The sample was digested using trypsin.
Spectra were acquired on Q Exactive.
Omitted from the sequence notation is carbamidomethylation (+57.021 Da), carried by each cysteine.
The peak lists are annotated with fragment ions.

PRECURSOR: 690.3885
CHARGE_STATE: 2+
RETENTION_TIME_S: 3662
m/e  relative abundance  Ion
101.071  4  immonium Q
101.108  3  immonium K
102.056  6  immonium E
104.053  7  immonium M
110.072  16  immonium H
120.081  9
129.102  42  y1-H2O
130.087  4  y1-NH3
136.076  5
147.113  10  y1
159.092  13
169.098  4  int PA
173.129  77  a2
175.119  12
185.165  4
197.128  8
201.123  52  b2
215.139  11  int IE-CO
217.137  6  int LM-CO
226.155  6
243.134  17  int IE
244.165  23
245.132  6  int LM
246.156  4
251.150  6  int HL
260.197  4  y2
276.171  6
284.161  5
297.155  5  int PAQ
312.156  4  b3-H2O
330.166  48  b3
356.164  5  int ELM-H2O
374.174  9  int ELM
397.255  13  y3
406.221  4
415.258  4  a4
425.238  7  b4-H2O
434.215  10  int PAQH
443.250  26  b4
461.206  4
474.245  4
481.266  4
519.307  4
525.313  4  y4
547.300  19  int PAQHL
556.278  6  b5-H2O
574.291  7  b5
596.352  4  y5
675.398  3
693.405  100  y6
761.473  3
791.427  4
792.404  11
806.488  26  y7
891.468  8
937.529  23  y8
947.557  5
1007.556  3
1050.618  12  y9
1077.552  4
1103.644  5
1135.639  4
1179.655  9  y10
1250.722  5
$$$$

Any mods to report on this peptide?
No, none.

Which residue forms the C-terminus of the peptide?
Lysine, K.

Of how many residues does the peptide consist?
Residue count: 12.

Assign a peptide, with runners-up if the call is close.
SIELMIPAQHLK
Confidence: high, 99%
Competing matches: none